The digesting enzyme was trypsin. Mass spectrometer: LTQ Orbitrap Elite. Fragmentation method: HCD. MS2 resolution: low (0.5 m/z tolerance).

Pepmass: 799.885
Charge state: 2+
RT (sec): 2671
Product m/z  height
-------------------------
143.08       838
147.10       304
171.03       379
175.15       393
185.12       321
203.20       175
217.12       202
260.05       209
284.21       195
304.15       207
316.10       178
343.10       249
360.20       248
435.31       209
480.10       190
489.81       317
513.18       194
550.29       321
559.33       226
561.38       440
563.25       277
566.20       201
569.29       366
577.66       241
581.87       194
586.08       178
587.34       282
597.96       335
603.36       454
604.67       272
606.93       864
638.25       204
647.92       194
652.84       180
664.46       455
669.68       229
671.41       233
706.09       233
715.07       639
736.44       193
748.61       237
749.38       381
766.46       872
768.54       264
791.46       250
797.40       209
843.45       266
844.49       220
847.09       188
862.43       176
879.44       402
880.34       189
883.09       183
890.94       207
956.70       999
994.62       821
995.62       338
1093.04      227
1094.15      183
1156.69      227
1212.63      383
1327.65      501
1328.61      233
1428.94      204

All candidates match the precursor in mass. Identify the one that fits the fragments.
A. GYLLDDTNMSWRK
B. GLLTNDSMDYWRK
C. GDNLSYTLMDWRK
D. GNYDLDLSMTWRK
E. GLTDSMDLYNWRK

(E)

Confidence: confident
Peak labels: 766.46 (y5); 606.93 (y9^2); 143.08 (a2); 994.62 (y7); 715.07 (y11^2); 1327.65 (y10); 664.46 (y10^2); 603.36 (y4); 879.44 (y6); 1212.63 (y9); 749.38 (y5-NH3); 171.03 (b2); 995.62 (y7 isotope); 147.10 (y1); 587.34 (b6-H2O); 563.25 (y8^2); 1328.61 (y10 isotope); 880.34 (y6 isotope); 862.43 (y6-NH3)